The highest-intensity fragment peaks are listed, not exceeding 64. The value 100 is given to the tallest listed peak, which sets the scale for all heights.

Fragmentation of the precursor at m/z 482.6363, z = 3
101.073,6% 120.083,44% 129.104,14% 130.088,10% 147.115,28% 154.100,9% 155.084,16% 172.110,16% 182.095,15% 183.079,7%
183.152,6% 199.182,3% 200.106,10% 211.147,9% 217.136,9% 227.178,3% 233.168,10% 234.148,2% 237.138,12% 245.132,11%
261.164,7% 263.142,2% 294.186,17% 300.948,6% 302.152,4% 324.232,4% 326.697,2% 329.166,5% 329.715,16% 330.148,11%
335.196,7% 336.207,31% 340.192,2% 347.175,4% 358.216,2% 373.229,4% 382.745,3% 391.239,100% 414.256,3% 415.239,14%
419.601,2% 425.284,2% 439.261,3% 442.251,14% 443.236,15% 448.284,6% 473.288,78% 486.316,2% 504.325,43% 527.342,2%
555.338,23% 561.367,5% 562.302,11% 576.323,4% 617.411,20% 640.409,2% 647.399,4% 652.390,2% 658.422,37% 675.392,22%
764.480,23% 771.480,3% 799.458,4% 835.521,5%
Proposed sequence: VHVPEILPLLTSK
Posterior probability: 99%
Other contenders: none close
Modifications: none; Formula: C68H116N16O18; Precursor mass error: +15.0 ppm; Share of listed intensity explained: 28%; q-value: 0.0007; Protein: Ribosomal RNA small subunit methyltransferase E (rsmE, A0A1D2LUY4); Measured neutral mass: 1444.887 Da; Stretches of unproven order: V1-H2
Peak identities: 129.10 y1-H2O; 130.09 y1-NH3; 147.12 y1; 217.14 b4^2; 234.15 y2; 237.14 b2; 324.23 int. ILP; 329.72 y6^2; 335.20 y3; 336.21 b3; 340.19 int. PEI; 425.28 int. PLLT; 439.26 int. VPEI; 448.28 y4; 561.37 y5; 562.30 b5; 640.41 y6-H2O; 647.40 a6; 658.42 y6; 675.39 b6
Likely interfering peptide: QAFLLPFK (2+, m/z 482.29): 200.11 b2; 294.19 y2; 347.18 b3; 391.24 y3; 504.33 y4; 617.41 y5; 764.48 y6; 835.52 y7

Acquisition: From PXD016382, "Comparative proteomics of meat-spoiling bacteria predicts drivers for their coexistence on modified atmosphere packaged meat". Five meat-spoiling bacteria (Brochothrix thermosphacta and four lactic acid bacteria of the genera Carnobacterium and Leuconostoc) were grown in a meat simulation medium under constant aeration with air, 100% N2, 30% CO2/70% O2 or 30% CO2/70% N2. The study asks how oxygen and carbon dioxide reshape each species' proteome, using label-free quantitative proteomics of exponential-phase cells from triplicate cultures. Sample conditions: material: bacterial cells; medium: meat simulation medium; time: exponential growth phase. Enzyme: trypsin. Mass spectrometer: Q Exactive HF-X. Fragmentation method: HCD.